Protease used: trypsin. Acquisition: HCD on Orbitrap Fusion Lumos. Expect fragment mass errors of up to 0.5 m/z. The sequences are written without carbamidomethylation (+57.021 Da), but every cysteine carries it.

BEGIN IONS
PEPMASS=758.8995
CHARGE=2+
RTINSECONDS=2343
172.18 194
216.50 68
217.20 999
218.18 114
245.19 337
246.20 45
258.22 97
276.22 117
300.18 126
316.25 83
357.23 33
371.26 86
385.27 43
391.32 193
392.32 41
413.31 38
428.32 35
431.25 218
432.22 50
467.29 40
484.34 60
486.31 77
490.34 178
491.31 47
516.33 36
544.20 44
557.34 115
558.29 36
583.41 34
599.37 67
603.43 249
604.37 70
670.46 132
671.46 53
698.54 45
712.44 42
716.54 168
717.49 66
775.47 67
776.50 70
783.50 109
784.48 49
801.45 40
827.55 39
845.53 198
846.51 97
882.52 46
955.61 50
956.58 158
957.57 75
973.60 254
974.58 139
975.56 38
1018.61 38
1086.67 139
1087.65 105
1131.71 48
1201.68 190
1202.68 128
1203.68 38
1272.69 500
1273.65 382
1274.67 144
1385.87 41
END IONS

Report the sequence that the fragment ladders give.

The precursor m/z of 758.8995 at charge 2+ translates to a neutral mass of 1515.784 Da.

y ladder, read from the C-terminal end, beginning with water plus a proton (19.018):
y2 276.22: +257.20 = possibly A + W, or C(+57.02) + P, or E + K/Q, or R + T
y3 391.32: +115.10 = D
y4 490.34: +99.02 = V
y5 603.43: +113.09 = L/I
y6 716.54: +113.11 = L/I
y7 845.53: +128.99 = E
y8 973.60: +128.07 = K/Q
y9 1086.67: +113.07 = L/I
y10 1201.68: +115.01 = D
y11 1272.69: +71.01 = A
y12 1385.87: +113.18 = L/I
Last y ion to whole peptide (MH+): 130.92 = M

b series, N-terminal residue first, counted from a proton (1.007):
b2 245.19: +244.18 = possibly D + E, or F + P, or L/I + M, or M(+15.99) + P
b3 316.25: +71.06 = A
b4 431.25: +115.00 = D
b ion 801.45: +370.20 = a gap of unknown composition

That gives MLADL(K/Q)ELLVD{257.20}; these steps do not settle the rest. Mass does not tell L from I, so L stands for either.

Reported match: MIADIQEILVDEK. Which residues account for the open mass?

257.20 Da is EK, whose residues add up to 257.138.
Total: 1515.785 Da calculated, 1515.784 Da from the precursor.

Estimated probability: 99%
Annotated peaks:
* 217.20 = a2
* 245.19 = b2
* 258.22 = y2-H2O
* 276.22 = y2
* 316.25 = b3
* 391.32 = y3
* 392.32 = y3 M+1
* 413.31 = b4-H2O
* 431.25 = b4
* 432.22 = b4 M+1
* 490.34 = y4
* 491.31 = y4 M+1
* 516.33 = a5
* 603.43 = y5
* 604.37 = y5 M+1
* 698.54 = y6-H2O
* 716.54 = y6
* 717.49 = y6 M+1
* 783.50 = b7-H2O
* 801.45 = b7
* 827.55 = y7-H2O
* 845.53 = y7
* 846.51 = y7 M+1
* 955.61 = y8-H2O
* 956.58 = y8-NH3
* 957.57 = y8-NH3 M+1
* 973.60 = y8
* 974.58 = y8 M+1
* 1086.67 = y9
* 1087.65 = y9 M+1
* 1201.68 = y10
* 1202.68 = y10 M+1
* 1272.69 = y11
* 1273.65 = y11 M+1
* 1385.87 = y12